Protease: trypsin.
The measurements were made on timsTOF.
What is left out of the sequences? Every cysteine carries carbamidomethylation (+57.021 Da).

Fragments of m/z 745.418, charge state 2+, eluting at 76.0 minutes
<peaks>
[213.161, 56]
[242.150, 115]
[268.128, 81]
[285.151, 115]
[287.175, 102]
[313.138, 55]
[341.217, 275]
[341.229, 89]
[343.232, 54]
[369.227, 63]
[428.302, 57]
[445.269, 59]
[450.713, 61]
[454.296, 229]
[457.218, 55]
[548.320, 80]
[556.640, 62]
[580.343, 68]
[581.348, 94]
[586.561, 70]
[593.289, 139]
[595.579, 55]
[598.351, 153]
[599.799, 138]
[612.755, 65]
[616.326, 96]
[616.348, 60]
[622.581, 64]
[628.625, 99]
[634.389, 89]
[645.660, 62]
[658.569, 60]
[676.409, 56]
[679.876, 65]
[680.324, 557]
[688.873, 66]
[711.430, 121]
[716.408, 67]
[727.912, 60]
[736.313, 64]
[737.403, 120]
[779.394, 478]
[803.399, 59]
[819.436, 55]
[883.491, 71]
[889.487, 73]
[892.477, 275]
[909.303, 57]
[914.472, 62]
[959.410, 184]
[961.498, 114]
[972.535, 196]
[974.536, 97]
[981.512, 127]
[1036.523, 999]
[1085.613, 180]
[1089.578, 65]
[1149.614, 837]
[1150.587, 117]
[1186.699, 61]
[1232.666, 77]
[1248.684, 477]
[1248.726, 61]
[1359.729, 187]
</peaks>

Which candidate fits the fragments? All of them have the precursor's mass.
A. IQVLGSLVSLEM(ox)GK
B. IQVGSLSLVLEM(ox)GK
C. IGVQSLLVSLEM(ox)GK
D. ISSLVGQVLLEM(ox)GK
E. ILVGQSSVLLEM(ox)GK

(A)
A count of matched b and y ions gives 13 for A, 8 for B, 7 for C, 3 for D and 4 for E.

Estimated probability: 99%
Interpreted peaks: 1036.523 (y10), 1149.614 (y11), 680.324 (y6), 779.394 (y7), 1248.684 (y12), 341.217 (b3), 892.477 (y8), 454.296 (b4), 972.535 (y10-CH4SO), 1359.729 (y13-NH3), 1085.613 (y11-CH4SO), 598.351 (b6), 593.289 (y5), 711.430 (b7), 242.150 (b2), 961.498 (y9-H2O), 616.326 (y12-NH3 2+), 580.343 (b6-H2O), 688.873 (y13 2+), 679.876 (y13-H2O 2+), 213.161 (int(VL))